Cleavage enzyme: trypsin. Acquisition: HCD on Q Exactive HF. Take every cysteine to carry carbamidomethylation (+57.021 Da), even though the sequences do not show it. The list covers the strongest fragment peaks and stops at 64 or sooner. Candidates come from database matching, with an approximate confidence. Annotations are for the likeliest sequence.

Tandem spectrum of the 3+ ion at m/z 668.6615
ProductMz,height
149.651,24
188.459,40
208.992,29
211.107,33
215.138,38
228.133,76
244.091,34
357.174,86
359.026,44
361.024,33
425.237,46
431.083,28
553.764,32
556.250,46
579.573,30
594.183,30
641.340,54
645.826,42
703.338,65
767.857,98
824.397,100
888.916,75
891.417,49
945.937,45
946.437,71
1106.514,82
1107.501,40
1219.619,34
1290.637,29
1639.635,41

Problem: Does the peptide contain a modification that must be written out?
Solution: The answer is no.

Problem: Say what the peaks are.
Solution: 891.42 [y7+]; 1106.51 [y9+ +SQ]; 553.76 [y9++]; 1219.62 [y10+ +L]; 1290.64 [y11+ +A]; 645.83 [y11++]; 703.34 [y12++ +D]; 767.86 [y13++ +E]; 824.40 [y14++ +I]; 888.92 [y15++ +E]; 945.94 [y16++ +N]; 228.13 [b2+ +LN]; 357.17 [b3+ +E]; 211.11 [b2-NH3+]; 244.09 [internal NE]; 946.44 [y16++ isotope]

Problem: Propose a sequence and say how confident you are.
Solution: LNEIEDALSQCKEDLAR
Confidence in the match: 0.99
Not ruled out: none

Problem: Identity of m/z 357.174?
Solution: m/z 357.174 is identified as b3+, representing the first 3 residues (LNE), charge 1+.

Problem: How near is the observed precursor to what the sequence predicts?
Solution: Calc. m/z 668.6616, error -0.1 ppm.

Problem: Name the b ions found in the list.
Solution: b2 and b3.

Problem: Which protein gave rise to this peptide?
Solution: Keratin, type II cytoskeletal 1 (Krt1, P04104, Mus musculus), residues 452 to 468.